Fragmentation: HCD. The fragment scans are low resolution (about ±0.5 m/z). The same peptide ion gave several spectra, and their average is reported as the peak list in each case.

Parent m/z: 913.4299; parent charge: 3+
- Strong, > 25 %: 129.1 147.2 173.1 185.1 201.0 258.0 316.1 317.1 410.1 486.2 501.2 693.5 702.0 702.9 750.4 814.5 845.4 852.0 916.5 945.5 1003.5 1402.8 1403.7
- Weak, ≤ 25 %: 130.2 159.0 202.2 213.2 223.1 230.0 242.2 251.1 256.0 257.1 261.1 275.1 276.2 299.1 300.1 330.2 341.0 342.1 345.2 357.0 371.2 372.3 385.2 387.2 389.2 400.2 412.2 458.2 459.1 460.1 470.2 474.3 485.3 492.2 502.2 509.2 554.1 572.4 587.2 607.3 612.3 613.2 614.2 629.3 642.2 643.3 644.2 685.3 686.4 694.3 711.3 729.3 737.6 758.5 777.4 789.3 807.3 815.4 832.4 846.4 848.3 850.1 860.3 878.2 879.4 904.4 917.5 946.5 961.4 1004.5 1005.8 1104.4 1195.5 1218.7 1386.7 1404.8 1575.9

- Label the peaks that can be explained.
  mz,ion
147.2,y1 +K
275.1,y2 +Q
501.2,y4 +LL
251.1,y4^2
629.3,y5 +Q
758.5,y6 +E
845.4,y7 +S
916.5,y8 +A
1003.5,y9 +S
1104.4,y10 +T
1218.7,y11 +N
1402.8,y13 +PS
702.0,y13^2
737.6,y14^2 +A
852.0,y16^2 +ND
201.0,b2 +TV
316.1,b3 +D
387.2,b4 +A
474.3,b5 +S
807.3,b8 +EGF
129.1,y1-H2O
257.1,y2-H2O
371.2,y3-NH3
612.3,y5-NH3
642.2,b7-H2O
789.3,b8-H2O
173.1,a2
846.4,y7 isotope
917.5,y8 isotope
1004.5,y9 isotope
1403.7,y13 isotope

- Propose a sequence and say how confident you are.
  TVDASEGFAASNDAPSNTSASEQLLQK
How sure: 99%

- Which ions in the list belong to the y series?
  y1, y2, y4, y5, y6, y7, y8, y9, y10, y11, y13, y14 and y16.

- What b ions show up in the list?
  b2, b3, b4, b5 and b8.